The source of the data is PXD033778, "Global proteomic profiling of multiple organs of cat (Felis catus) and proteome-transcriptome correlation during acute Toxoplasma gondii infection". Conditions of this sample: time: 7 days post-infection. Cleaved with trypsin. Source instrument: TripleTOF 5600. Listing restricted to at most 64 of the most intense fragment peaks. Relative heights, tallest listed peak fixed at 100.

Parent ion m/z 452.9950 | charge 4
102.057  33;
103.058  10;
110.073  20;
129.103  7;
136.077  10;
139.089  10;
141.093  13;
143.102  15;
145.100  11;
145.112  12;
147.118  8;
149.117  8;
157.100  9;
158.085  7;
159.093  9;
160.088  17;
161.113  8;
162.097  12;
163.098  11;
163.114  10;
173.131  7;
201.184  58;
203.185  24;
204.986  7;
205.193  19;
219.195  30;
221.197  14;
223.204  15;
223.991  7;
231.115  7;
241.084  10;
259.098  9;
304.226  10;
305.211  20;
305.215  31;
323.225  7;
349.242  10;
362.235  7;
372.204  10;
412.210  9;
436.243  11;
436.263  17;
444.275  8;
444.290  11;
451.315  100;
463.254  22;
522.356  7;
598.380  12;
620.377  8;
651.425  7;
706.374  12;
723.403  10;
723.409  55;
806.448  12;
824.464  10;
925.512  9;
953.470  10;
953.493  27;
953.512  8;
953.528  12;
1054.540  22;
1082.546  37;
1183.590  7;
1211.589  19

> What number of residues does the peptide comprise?
9 residues.

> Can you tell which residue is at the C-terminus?
Lysine, i.e. K.

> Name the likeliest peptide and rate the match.
(+304.21)-RFDTEEEFK(+304.21)
Confidence: 99%

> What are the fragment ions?
305.211  intact tag
451.315  y1
598.380  y2
706.374  b3-NH3
723.409  b3
806.448  b4-H2O
824.464  b4
953.493  b5
1054.540  a6
1082.546  b6
1183.590  y7-H2O
1211.589  b7

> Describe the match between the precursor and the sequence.
By calculation the m/z is 452.9964, which means an error of -3.1 ppm.